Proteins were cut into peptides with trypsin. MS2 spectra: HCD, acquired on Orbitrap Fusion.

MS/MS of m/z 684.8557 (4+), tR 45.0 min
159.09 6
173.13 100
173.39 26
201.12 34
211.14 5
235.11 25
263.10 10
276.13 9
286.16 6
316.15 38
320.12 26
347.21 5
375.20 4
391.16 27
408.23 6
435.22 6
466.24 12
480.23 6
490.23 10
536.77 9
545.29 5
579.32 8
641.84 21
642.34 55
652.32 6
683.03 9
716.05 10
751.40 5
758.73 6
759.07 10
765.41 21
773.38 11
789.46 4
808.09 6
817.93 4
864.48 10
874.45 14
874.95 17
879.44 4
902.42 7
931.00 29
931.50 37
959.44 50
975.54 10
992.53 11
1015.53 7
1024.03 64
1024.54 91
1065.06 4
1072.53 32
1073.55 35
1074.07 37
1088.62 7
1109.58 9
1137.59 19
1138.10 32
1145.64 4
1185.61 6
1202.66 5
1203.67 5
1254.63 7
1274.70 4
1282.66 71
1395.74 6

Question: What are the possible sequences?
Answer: SLDFGAVWINTHIPIIGEMPHGGFK 0.99

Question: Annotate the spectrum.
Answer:
mz,ion
408.23,y4
642.34,y6
773.38,y7
902.42,y8
959.44,y9
480.23,y9++
1072.53,y10
536.77,y10++
1185.61,y11
1282.66,y12
641.84,y12++
1395.74,y13
874.45,y16++
931.00,y17++
1024.03,y18++
683.03,y18+++
716.05,y19+++
1137.59,y21++
758.73,y21+++
201.12,b2
316.15,b3
1015.53,y18-NH3++
1065.06,y19-NH3++
173.13,a2
211.14,int IP
235.11,int DF-CO
263.10,int DF
276.13,int FGA
286.16,int VW
320.12,int DFG
375.20,int FGAV
391.16,int DFGA
466.24,int INTH
159.09,immonium W
759.07,y21+++ isotope
874.95,y16++ isotope
931.50,y17++ isotope
1024.54,y18++ isotope
1138.10,y21++ isotope